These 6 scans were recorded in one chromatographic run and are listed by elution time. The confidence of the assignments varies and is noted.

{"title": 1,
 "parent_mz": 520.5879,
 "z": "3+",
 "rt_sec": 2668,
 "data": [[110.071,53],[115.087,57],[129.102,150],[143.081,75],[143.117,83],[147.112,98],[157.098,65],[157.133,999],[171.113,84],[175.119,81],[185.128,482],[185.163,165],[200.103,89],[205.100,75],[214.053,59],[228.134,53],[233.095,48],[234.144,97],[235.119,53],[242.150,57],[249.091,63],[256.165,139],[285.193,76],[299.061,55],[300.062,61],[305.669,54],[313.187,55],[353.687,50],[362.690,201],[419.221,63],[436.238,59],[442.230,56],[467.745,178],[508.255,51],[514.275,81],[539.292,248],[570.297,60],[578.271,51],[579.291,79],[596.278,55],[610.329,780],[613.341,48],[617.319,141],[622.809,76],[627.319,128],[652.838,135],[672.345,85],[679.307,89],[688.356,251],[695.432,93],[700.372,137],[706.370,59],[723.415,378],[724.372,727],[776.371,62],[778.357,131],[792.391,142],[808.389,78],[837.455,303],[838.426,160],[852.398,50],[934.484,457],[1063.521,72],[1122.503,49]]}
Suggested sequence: unidentified
Some peaks fit a peptide that may have been co-isolated: RLGPDALNPGSQAHK, charge 3, m/z 520.95; its peaks: y1 147.112, b5 539.292, y5 570.297, b6 610.329, y6 627.319, b7 723.415, y7 724.372, b8 837.455

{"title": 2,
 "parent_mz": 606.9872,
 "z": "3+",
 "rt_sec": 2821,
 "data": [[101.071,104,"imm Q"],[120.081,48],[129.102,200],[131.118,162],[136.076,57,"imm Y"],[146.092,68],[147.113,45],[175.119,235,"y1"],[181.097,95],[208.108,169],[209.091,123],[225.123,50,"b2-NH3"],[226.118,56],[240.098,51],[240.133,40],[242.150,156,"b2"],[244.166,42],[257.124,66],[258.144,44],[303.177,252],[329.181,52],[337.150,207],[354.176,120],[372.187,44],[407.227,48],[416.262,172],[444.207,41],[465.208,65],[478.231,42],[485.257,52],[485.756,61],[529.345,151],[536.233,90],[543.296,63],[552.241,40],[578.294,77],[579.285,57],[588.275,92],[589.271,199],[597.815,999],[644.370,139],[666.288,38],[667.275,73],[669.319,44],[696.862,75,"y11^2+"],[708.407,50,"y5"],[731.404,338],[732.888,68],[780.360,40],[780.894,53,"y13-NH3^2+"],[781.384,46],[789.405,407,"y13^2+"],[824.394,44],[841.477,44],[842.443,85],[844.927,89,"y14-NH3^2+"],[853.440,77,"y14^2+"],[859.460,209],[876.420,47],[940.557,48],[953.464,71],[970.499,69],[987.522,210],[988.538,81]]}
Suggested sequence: LQNAGIRQDDYIKER [85%]
Chemical formula: C77H127N25O26; Order taken from the database: N3-A4, G5-D10, Y11-E14
Likely interfering peptide: QPQQSDLIQR, charge 2, m/z 606.82; its peaks: b2 226.118, y2 303.177, b3 354.176, y3 416.262, y4 529.345, y5 644.370, y6 731.404, y7 859.460, y8 987.522

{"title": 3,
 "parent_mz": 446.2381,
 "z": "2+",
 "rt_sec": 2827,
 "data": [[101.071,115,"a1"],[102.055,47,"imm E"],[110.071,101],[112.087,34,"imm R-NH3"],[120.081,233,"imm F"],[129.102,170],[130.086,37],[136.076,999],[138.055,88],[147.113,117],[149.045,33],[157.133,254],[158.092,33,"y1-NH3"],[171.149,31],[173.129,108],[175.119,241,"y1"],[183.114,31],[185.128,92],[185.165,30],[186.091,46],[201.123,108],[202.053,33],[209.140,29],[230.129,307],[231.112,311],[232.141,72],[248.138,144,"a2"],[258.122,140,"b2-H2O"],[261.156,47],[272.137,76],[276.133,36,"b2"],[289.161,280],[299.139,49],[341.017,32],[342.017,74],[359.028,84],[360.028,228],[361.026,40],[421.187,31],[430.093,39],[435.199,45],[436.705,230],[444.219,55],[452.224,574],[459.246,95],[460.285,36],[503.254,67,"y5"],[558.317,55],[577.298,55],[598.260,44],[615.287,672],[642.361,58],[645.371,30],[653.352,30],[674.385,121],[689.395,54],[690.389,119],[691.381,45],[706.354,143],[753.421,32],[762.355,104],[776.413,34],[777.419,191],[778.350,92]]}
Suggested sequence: QFIAEGAR [25%]

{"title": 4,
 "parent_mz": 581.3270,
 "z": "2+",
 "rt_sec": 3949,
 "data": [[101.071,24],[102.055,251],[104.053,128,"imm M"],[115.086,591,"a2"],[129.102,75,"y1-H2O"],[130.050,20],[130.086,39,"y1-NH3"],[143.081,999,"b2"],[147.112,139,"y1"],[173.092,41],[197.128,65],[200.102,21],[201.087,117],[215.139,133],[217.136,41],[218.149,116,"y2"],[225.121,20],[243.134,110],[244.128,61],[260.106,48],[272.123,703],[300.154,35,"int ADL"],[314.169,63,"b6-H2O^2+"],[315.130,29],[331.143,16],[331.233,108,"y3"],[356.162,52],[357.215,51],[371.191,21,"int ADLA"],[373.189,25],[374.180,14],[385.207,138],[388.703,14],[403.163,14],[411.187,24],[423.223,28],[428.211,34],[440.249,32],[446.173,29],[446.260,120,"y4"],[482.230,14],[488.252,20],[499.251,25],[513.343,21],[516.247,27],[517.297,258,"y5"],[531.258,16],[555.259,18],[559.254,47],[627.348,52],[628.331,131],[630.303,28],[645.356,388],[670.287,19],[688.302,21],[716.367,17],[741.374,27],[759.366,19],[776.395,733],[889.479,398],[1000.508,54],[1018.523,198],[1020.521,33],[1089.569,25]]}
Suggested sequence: AASRMKADLAK [75%]

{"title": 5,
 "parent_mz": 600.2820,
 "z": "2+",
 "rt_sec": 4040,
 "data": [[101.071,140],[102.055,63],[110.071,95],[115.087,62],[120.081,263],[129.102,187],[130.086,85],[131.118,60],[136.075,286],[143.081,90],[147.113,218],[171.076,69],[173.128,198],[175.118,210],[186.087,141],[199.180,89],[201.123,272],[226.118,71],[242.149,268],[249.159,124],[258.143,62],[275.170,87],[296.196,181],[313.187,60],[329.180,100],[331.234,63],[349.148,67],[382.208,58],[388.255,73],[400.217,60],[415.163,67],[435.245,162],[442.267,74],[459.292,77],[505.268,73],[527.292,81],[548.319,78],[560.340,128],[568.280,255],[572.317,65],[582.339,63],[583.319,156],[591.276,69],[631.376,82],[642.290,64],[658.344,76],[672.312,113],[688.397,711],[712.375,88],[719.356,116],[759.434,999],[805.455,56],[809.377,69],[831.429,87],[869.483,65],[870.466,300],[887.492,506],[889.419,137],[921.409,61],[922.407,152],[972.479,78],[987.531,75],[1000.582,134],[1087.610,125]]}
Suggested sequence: not identified
Some peaks fit a peptide that may have been co-isolated: LSIQAGATALQK, charge 2, m/z 600.85; its peaks: y1 147.113, b2 201.123, y2 275.170, y3 388.255, b4 442.267, y4 459.292, y5 560.340, y6 631.376, y7 688.397, y8 759.434, y9 887.492, y10 1000.582, y11 1087.610

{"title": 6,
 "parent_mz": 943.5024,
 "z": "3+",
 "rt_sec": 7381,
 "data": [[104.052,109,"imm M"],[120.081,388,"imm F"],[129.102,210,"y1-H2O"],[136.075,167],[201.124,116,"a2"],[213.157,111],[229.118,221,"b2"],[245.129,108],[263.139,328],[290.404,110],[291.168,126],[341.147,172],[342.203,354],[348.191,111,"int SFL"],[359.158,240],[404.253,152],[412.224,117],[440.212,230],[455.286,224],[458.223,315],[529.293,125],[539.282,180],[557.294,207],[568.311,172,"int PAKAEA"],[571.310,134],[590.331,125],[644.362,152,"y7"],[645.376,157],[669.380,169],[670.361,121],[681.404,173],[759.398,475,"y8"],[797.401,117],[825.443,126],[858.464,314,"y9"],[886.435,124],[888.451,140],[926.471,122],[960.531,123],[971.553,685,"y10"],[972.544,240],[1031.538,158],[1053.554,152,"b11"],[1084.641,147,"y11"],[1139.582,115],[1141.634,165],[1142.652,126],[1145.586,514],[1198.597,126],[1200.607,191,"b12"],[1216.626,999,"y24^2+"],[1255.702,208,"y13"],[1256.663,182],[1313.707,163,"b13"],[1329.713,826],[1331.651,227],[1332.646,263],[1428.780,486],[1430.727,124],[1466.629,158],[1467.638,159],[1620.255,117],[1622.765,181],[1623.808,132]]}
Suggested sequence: LDPAKAEALGSFLMENGILVDANGAALK [90%]
Chemical formula: C125H206N32O40S; Order taken from the database: L1-D2, P3-A4, K5-S11, M14-E15, N16-G17, A22-K28
Likely interfering peptide: ETGAVVLANADLAAWLGSK, charge 2, m/z 943.51; its peaks: y3 291.168, b4 359.158, y4 404.253, b5 458.223, b6 557.294, y5 590.331, y11 1145.586, y13 1329.713, y14 1428.780

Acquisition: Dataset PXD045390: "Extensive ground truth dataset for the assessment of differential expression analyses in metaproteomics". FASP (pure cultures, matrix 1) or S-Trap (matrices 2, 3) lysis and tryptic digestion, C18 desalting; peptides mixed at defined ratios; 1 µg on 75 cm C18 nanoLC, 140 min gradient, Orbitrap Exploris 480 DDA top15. Proteolysis was carried out with trypsin. These are HCD spectra acquired on Orbitrap Exploris 480.